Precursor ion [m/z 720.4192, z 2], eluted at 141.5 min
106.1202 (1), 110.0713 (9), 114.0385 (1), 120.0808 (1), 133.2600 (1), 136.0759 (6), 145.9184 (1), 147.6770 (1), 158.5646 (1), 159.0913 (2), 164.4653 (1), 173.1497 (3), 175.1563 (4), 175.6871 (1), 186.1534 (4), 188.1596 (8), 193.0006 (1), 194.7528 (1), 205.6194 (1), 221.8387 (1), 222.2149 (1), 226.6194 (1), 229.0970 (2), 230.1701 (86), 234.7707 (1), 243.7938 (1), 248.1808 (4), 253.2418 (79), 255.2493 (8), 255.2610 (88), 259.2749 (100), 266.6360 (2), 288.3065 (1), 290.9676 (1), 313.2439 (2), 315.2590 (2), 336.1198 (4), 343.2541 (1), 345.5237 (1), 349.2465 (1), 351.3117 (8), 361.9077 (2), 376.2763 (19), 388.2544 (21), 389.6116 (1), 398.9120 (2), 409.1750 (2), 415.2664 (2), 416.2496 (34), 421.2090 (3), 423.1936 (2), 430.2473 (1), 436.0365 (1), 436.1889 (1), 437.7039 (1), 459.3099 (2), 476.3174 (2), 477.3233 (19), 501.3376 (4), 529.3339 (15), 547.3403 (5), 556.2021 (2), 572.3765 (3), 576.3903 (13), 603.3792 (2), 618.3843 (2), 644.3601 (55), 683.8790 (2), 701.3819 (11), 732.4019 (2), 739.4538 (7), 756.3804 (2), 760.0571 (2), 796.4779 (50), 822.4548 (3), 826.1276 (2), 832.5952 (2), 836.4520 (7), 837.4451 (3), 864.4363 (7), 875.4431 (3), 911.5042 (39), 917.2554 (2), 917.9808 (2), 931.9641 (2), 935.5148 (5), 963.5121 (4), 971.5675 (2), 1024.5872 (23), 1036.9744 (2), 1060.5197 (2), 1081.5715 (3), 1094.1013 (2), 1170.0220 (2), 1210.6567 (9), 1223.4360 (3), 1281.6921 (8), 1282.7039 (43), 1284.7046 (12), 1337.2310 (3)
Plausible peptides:
  (+229.16)-WLN(+0.98)GYVTK(+229.16) - very strong, 99%
Modifications: a TMT 6/10/11-plex tag on the N-terminus, deamidation on N3 and a TMT 6/10/11-plex tag on K8
Chemical formula: C63[13C]8H108N12[15N]2O17
Calculated mass: 1438.8226 Da
Precursor mass error: +0.9 ppm
Explained intensity: 45%
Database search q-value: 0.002
Observed mass: 1438.824 Da
What each peak is: Y immonium = 136.0759; W immonium = 159.0913; cleaved tag = 230.1701; int N(+0.98)GY = 336.1198; y1 = 376.2763; a1 = 388.2544; b1 = 416.2496; int GYVT = 421.2090; y2-H2O = 459.3099; y2 = 477.3233; a2 = 501.3376; b2 = 529.3339; y3 = 576.3903; b3 = 644.3601; b4 = 701.3819; y4 = 739.4538; y5 = 796.4779; y6 = 911.5042; a6 = 935.5148; b6 = 963.5121; y7 = 1024.5872

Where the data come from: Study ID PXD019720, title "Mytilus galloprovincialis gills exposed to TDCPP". The sample was taken from Mytilus galloprovincialis. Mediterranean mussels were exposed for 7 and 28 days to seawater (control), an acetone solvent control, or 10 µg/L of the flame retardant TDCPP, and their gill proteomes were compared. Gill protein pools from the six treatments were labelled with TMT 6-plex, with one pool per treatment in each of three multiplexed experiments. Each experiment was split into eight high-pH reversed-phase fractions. Recorded for this sample: run type: fraction series; material: gills; mixed conditions: control, solvent control (acetone) and TDCPP 10 µg/L at 7 and 28 days; extract: high pH reversed-phase peptide fraction; fraction: fraction 6. Proteolysis was carried out with trypsin. Spectra were acquired on LTQ Orbitrap Elite.